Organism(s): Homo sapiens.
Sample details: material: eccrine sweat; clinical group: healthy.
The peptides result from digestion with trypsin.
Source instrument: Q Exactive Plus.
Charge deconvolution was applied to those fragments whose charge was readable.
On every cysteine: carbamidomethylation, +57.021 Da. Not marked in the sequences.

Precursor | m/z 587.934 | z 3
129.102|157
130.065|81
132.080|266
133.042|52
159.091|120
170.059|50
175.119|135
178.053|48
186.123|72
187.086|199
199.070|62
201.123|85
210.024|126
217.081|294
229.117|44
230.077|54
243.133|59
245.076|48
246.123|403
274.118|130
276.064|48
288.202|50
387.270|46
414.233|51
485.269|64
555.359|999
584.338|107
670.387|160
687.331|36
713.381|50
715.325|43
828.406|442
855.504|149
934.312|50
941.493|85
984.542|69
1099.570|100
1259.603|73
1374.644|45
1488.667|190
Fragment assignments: y1 +R at 175.119 | y2 +I at 288.202 | y3 +V at 387.270 | y5 +PA at 555.359 | y6 +D at 670.387 | y8 +GK at 855.504 | y9 +E at 984.542 | y10 +D at 1099.570 | y11 +C at 1259.603 | y12++ +N at 687.331 | y13 +D at 1488.667 | b2 +SW at 274.118 | a2 at 246.123 | int. GK at 186.123 | int. DE-CO at 217.081 | int. DN at 230.077 | int. DE at 245.076 | int. CD at 276.064 | Imm-C(cam) at 133.042 | Imm-W at 159.091
What it could be: {"SWDNCDEGKDPAVIR": 0.98}
Calculated monoisotopic mass: 1760.7788 Da
Share of listed intensity explained: 60%
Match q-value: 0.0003
From protein: Ganglioside GM2 activator (GM2A, P17900)
Position in protein: 35-49
Taxon: Homo sapiens
Cleavage: one end was not made by the enzyme
Order taken from the database: S1-W2, G8-K9, P11-A12